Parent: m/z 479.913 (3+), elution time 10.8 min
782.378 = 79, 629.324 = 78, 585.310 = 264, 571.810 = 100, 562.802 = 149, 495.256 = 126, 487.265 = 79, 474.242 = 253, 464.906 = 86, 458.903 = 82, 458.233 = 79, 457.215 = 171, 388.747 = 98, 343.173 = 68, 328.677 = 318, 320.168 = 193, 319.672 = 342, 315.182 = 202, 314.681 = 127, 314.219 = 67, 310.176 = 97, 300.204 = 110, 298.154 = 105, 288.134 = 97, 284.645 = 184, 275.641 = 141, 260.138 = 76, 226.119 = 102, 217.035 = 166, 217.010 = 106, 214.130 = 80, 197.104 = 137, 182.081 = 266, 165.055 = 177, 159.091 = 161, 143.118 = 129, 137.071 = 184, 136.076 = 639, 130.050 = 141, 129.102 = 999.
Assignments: 182.081 y1+ +Y, 495.256 y4+ +KAN, 782.378 y6+ +TW, 214.130 b2+ +GR, 343.173 b3+ +E, 457.215 b4+ +N, 585.310 b5+ +K, 328.677 b6++ +A, 571.810 b10++, 197.104 b2-NH3+, 284.645 b5-NH3++, 319.672 b6-H2O++, 320.168 b6-NH3++, 562.802 b10-H2O++, 474.242 prec-NH3+++, 260.138 int. TW-CO, 288.134 int. TW, 315.182 int. WK, 487.265 int. KATW, 136.076 Imm-Y, 159.091 Imm-W
Likeliest peptide: GRENKATWKANY
How sure: 0.99
Alternatives: none
Modified residues: none
Bonds covered: 8 of 11
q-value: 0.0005
Measured neutral mass: 1436.717 Da

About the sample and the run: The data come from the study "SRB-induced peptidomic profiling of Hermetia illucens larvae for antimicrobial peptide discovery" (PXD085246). This one is from Hermetia illucens. The study looks for antimicrobial peptides that black soldier fly larvae make when challenged with the sulfate-reducing bacterium Desulfovibrio vulgaris. Fifth-instar larvae injected with D. vulgaris were compared with untreated control larvae by peptidomics, and upregulated peptides were screened as antimicrobial candidates. The sample: material: whole larvae; time: fifth-instar larvae, 24 h after challenge; treatment: untreated control; extract: 8 M urea lysate, ultrafiltration filtrate (peptides). Take into account that no protease digestion was applied to these peptides. The peptide ions were fragmented by HCD; the mass spectrometer was Q Exactive HF-X.